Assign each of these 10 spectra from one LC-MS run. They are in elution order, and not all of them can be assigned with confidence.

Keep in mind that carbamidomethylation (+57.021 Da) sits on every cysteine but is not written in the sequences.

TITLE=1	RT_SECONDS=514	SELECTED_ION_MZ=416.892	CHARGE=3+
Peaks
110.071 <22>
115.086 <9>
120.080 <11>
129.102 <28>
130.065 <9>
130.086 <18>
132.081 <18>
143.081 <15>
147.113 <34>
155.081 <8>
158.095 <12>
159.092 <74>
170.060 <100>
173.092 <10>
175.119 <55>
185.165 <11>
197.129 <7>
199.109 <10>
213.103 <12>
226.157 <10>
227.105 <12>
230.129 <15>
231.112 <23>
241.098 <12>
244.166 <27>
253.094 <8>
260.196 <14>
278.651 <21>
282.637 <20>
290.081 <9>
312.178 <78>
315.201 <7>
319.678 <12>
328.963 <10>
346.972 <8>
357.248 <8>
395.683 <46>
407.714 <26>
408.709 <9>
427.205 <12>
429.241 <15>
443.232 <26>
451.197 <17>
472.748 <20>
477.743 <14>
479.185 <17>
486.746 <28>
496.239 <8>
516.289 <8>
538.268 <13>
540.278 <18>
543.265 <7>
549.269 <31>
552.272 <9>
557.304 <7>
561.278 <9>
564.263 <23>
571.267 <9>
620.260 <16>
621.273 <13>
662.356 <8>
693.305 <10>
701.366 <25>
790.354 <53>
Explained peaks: y1 147.113; y2 260.196; y4 549.269; y5 662.356; b2 2+ 129.102; b4 2+ 230.129; y1-NH3 130.086; y9-NH3 2+ 552.272; b9-NH3 2+ 543.265
Peptide call: KKDSQICELK, highly likely, 90%
Another precursor seems to contribute: WAAEPEHDHR, 3+, precursor 416.52. Ions: y1 175.119; y2 312.178; y3 427.205; y4 564.263; y5 693.305; y6 790.354

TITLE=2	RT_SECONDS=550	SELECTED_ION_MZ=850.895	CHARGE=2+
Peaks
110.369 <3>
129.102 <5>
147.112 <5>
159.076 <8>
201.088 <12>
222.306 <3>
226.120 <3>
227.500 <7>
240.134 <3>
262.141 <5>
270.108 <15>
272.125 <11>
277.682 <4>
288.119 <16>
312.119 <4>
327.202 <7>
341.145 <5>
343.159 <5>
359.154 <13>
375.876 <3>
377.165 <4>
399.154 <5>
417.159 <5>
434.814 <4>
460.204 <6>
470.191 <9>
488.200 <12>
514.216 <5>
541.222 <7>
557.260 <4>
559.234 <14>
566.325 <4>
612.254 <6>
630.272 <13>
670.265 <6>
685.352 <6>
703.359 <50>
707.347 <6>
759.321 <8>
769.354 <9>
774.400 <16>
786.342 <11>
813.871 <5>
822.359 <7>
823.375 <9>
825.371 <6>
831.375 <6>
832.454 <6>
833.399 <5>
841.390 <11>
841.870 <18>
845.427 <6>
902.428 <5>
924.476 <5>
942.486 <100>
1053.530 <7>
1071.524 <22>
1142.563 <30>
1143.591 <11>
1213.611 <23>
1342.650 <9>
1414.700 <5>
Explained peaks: y1 147.112; y2 262.141; y3 377.165; y6 703.359; y7 774.400; y8 845.427; y9 942.486; y10 1071.524; y11 1142.563; y12 1213.611; y13 1342.650; y14 2+ 707.347; b2 159.076; b3 288.119; b4 359.154; b5 488.200; b6 559.234; b7 630.272; b8 759.321; y1-H2O 129.102; y6-H2O 685.352; y9-H2O 924.476; y10-H2O 1053.530; b3-H2O 270.108; b4-H2O 341.145; b5-H2O 470.191; b6-H2O 541.222; b7-H2O 612.254; a5 460.204; internal EA 201.088; internal PAA 240.134; internal AEA 272.125; internal PTK 327.202; internal AEAA 343.159; internal SEAE 417.159; internal PAAPTK 566.325
Peptide call: ASEAEAAEPAAPTKDDK, highly likely, 90%

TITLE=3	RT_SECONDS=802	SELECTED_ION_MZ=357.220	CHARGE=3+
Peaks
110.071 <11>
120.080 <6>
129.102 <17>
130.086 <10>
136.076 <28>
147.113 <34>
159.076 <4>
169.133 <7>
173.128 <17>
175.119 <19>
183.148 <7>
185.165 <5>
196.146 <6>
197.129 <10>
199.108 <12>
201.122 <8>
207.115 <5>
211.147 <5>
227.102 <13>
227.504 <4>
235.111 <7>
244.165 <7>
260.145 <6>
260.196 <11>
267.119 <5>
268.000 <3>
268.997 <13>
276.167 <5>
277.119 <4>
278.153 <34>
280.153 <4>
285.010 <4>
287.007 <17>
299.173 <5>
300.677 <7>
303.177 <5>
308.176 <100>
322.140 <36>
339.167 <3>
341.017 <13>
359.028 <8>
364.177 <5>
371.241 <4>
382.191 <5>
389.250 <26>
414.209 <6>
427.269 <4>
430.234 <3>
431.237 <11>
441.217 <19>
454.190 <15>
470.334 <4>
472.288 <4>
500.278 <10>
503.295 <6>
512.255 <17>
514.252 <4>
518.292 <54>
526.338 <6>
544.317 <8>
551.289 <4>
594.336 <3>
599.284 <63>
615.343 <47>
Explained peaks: y1 175.119; y2 303.177; y3 431.237; y4 544.317; b4 427.269; b5 526.338; y3-NH3 414.209
Peptide call: KLQGVLQQR, highly likely, 90%

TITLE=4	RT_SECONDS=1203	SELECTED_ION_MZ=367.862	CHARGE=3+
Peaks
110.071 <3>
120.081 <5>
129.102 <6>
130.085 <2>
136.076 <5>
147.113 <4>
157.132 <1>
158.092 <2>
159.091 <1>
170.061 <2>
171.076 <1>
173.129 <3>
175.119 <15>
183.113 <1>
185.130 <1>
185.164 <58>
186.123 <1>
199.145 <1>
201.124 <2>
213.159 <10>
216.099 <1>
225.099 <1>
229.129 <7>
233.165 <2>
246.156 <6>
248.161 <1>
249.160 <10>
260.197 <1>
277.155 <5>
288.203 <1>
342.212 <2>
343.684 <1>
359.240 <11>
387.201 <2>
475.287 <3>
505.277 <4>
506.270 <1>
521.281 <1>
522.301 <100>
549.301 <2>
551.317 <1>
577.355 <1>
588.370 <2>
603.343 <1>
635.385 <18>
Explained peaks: y1 147.113; y5 549.301; y6 2+ 343.684; y7 2+ 387.201; b2 216.099; y1-H2O 129.102; y1-NH3 130.085; y2-NH3 201.124; immonium H 110.071
Peptide call: QSLSHMLSAK, highly likely, 90%

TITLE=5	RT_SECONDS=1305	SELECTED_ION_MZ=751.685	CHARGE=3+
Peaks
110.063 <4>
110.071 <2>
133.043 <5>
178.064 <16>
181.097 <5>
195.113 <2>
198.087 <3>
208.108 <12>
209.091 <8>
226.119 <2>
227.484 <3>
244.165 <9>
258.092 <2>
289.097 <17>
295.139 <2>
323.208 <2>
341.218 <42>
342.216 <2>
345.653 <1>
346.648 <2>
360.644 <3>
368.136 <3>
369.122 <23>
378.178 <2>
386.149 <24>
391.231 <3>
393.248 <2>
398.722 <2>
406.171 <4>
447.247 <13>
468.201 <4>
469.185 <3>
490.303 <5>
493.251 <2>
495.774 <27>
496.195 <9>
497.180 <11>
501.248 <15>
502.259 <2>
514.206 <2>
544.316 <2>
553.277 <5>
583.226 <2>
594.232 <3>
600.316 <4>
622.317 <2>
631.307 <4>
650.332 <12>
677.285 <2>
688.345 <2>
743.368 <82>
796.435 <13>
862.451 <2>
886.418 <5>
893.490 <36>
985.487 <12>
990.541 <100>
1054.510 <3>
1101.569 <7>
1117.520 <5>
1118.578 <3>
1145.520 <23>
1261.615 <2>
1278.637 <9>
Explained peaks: y5 544.316; b5 583.226; b6 2+ 360.644; b11 2+ 677.285; y3-NH3 342.216; immonium H 110.071; immonium C(cam) 133.043
Peptide call: HVDCAHVYQNEEQVGQAIR, about even, 60%
Another precursor seems to contribute: QPCQPPPVVCPPK, 2+, precursor 752.37. Ions: b2 226.119; y2 244.165; y3 341.218; b3 386.149; y4 501.248; b4 514.206; y5 600.316; y7 796.435; y8 893.490; y9 990.541; y11 1278.637

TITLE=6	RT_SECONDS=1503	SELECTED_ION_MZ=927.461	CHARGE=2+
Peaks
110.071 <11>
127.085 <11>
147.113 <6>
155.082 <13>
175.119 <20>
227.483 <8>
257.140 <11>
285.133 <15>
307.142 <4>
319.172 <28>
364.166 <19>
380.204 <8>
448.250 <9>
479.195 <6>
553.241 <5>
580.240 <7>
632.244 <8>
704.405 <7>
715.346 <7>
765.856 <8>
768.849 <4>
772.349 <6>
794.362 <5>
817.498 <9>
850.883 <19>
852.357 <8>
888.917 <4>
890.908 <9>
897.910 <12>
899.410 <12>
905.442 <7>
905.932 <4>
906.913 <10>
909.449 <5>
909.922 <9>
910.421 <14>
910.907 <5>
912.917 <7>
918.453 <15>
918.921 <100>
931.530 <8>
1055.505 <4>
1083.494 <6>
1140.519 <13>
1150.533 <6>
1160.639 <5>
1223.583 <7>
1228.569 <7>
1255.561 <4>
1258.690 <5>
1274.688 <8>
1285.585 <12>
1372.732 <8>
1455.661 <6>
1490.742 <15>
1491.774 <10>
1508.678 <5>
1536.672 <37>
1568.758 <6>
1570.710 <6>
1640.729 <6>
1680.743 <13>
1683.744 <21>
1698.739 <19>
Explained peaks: y1 147.113; y2 307.142; y3 364.166; y4 479.195; y5 580.240; y8 852.357; y11 1150.533; b6 704.405; b7 817.498; b8 931.530; b11 1160.639; b12 1274.688; b14 1490.742; p-H2O 2+ 918.453
Peptide call: RVYATILNAGTNTDGCK, almost certain, 99%

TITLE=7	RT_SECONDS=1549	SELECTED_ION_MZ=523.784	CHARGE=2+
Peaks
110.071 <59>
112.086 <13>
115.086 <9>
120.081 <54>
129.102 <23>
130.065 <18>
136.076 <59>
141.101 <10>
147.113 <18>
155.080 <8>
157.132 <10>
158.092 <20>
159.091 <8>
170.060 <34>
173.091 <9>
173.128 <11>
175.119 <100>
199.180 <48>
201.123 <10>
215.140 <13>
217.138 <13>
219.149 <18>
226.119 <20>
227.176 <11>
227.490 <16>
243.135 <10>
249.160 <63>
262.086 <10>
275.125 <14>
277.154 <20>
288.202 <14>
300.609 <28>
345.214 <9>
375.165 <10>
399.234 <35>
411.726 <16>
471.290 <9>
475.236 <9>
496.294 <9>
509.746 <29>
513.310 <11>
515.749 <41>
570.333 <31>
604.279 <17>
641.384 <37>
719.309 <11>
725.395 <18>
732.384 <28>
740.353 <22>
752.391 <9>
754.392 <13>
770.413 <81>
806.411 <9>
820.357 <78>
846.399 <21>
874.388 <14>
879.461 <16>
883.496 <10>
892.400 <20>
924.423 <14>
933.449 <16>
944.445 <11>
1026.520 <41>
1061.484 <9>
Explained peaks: y1 175.119; y2 288.202; y5 513.310; y6 570.333; y8 770.413; y9 883.496; b2 277.154; y1-NH3 158.092; y4-NH3 399.234; a2 249.160; internal AGP 226.119; immonium R-NH3 112.086; immonium Y 136.076
Peptide call: YLEAGPAGLR, almost certain, 99%

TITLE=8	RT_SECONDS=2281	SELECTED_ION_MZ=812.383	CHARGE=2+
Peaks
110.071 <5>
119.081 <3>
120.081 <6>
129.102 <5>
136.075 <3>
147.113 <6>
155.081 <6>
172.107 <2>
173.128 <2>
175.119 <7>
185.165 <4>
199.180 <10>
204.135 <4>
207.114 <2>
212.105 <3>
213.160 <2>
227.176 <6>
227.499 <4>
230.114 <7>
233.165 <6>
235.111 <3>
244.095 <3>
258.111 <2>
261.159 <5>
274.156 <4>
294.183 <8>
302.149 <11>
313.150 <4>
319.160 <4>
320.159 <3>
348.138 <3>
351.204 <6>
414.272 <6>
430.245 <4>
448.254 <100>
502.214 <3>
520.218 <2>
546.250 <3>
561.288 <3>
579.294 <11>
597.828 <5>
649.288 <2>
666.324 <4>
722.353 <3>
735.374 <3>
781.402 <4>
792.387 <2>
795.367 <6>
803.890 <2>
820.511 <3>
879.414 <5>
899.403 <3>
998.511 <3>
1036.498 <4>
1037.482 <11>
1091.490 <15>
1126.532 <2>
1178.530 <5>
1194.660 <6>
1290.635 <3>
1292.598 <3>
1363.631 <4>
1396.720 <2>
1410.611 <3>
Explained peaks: y1 175.119; y6 735.374; y7 792.387; y8 879.414; y10 1091.490; y10 2+ 546.250; y11 1178.530; b2 261.159; a2 233.165; immonium F 120.081
Peptide call: IFANSPDSGCVLGMR, almost certain, 99%

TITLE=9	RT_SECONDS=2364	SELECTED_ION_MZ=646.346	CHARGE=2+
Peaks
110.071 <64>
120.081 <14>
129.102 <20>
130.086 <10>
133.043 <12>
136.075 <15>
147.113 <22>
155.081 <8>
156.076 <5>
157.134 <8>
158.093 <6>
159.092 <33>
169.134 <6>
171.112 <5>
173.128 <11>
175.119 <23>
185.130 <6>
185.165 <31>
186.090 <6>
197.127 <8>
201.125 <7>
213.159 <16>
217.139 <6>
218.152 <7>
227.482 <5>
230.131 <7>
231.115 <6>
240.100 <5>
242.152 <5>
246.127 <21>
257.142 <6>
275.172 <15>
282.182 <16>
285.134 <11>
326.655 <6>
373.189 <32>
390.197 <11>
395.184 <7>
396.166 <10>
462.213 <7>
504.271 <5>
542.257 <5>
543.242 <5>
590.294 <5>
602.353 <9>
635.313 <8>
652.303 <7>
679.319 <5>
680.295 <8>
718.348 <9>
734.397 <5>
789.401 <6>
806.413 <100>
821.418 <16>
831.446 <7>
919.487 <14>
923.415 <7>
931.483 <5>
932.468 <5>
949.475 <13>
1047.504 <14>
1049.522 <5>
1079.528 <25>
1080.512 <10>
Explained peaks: y1 175.119; y7 806.413; y9 1079.528; b2 213.159; b3 373.189; y1-NH3 158.093; a2 185.165; immonium F 120.081; immonium C(cam) 133.043
Peptide call: LVCIPTSFQAR, highly likely, 90%

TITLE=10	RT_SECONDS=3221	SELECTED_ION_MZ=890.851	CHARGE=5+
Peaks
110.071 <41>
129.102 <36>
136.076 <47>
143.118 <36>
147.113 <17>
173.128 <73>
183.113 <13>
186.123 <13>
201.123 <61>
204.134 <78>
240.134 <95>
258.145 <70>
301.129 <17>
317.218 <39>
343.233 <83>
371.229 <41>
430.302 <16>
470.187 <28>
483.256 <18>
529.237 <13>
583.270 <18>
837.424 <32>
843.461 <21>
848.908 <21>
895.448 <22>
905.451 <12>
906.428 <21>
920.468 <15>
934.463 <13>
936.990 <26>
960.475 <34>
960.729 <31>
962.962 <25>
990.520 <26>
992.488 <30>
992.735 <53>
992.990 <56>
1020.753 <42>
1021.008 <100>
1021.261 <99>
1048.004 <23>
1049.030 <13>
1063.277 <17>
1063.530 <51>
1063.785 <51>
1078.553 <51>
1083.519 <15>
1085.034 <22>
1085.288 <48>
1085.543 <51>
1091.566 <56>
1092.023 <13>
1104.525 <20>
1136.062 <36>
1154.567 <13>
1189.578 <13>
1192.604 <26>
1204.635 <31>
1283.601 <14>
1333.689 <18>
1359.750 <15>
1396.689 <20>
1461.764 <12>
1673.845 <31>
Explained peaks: y1 147.113; y2 204.134; y3 317.218; y4 430.302; y7 843.461; y8 990.520; y12 1461.764; y14 1673.845; y14 2+ 837.424; y16 2+ 936.990; y19 2+ 1078.553; y20 2+ 1136.062; y21 2+ 1192.604; y23 3+ 895.448; b2 201.123; b3 258.145; b4 371.229; y1-H2O 129.102; y2-H2O 186.123; y18-H2O 2+ 1021.008; b2-H2O 183.113; b3-H2O 240.134; a2 173.128; a4 343.233; internal YH 301.129; internal PDQE 470.187; internal PADAK 483.256; internal DYHI 529.237; internal PDQEI 583.270; immonium H 110.071; immonium Y 136.076
Peptide call: LSGILECGRPQEVLVDYHIDPADAKPDQEITFSYYLIGK, highly likely, 90%

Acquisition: The origin of the sample is Bos taurus. Experimental condition: strain: Holstein; material: rumen epithelium. For digestion, trypsin was used. Spectra from Q Exactive HF, fragmentation method HCD.